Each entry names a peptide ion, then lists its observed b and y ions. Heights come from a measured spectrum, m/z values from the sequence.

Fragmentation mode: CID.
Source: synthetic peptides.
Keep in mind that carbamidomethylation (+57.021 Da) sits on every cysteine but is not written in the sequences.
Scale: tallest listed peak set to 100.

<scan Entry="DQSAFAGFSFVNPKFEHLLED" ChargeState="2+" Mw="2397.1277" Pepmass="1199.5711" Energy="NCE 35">
<productMz>376.171 402.162 489.255 549.230 620.267 621.312 626.314 677.289 744.380 755.357 822.396 824.357 861.430 902.425 911.389 955.447 1030.520 1058.458 1078.028 1127.573 1157.526 1241.616 1271.569 1340.684 1368.622 1487.753 1496.717 1574.785 1643.785 1721.853 1772.828 1778.875 1849.912 1909.887 1996.980</productMz>
<rel>0.61 1.15 2.44 5.84 6.39 3.95 14.07 5.60 1.14 5.64 0.86 15.70 1.32 13.40 9.19 18.63 11.56 8.67 8.05 100.00 20.53 73.29 13.60 28.98 1.04 27.25 1.99 49.24 5.55 11.94 12.72 34.30 17.77 4.11 5.08</rel>
<ann>"y3" "b4" "y4" "b5" "b6" "y10++" "y5" "b7" "y12++" "y6" "b15++" "b8" "y14++" "y7" "b9" "b17++" "y8" "b10" "y19++" "y9" "b11" "y10" "b12" "y11" "b13" "y12" "b14" "y13" "b15" "y14" "b16" "y15" "y16" "b17" "y17"</ann>
</scan>

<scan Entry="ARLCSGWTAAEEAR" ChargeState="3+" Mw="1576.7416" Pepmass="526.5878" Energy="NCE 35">
<productMz>171.118 175.119 188.103 228.146 246.156 251.134 252.624 288.143 294.650 323.661 341.230 374.185 375.199 416.200 466.724 495.736 501.260 502.243 504.241 537.761 539.252 575.278 588.292 602.282 619.267 645.314 646.315 666.804 675.809 702.322 747.363 831.393 932.441 933.442 990.464 1003.478</productMz>
<rel>3.02 5.54 1.04 1.34 12.98 0.51 0.68 8.54 1.50 11.35 3.06 34.57 19.98 23.67 57.13 21.39 8.59 100.00 59.57 25.59 6.32 84.13 5.97 23.50 6.57 15.41 36.57 12.87 9.87 15.71 20.34 15.98 5.68 8.04 0.70 6.45</rel>
<ann>"b3++" "y1" "y3++" "b2" "y2" "b4++" "y4++" "y5++" "b5++" "y6++" "b3" "y7++" "y3" "b7++" "b8++" "y9++" "b4" "b9++" "y4" "b10++" "y10++" "y5" "b5" "b11++" "y11++" "b6" "y6" "b12++" "y12++" "b13++" "y7" "b7" "b8" "y8" "y9" "b9"</ann>
</scan>

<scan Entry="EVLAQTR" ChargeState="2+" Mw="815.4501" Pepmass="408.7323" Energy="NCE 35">
<productMz>175.119 229.118 238.135 276.167 294.677 342.202 344.211 404.225 413.239 475.262 541.298 588.346 642.346 687.415</productMz>
<rel>19.93 21.96 1.00 100.00 72.61 11.57 7.33 42.99 0.61 76.22 2.89 49.39 2.67 3.15</rel>
<ann>"y1" "b2" "y4++" "y2" "y5++" "b3" "y6++" "y3" "b4" "y4" "b5" "y5" "b6" "y6"</ann>
</scan>

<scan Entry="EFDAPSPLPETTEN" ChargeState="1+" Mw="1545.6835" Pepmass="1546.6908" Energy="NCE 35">
<productMz>560.235 593.241 690.294 803.378 857.404 900.431 954.457 987.463 1083.499 1084.516 1155.553 1184.547 1270.580 1285.595 1414.637 1417.648</productMz>
<rel>0.59 2.19 78.76 1.51 25.85 60.16 4.28 7.29 16.41 100.00 55.71 13.18 12.76 16.99 37.87 0.76</rel>
<ann>"b5" "y5" "y6" "y7" "b8" "y8" "b9" "y9" "b10" "y10" "y11" "b11" "y12" "b12" "b13" "y13"</ann>
</scan>

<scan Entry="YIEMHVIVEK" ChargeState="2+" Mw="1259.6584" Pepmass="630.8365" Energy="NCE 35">
<productMz>276.155 277.155 294.192 362.721 375.224 387.186 406.197 428.241 488.308 492.763 493.262 537.238 549.305 557.784 587.376 674.297 724.435 773.365 855.476 886.449 984.518 985.518 1097.602 1114.560</productMz>
<rel>4.46 14.88 0.25 3.22 12.56 0.58 15.65 3.24 14.21 32.08 32.08 11.50 21.35 1.27 14.81 8.12 36.79 13.46 36.30 18.30 100.00 50.93 2.33 18.62</rel>
<ann>"y2" "b2" "y5++" "y6++" "y3" "b6++" "b3" "y7++" "y4" "y8++" "b8++" "b4" "y9++" "b9++" "y5" "b5" "y6" "b6" "y7" "b7" "y8" "b8" "y9" "b9"</ann>
</scan>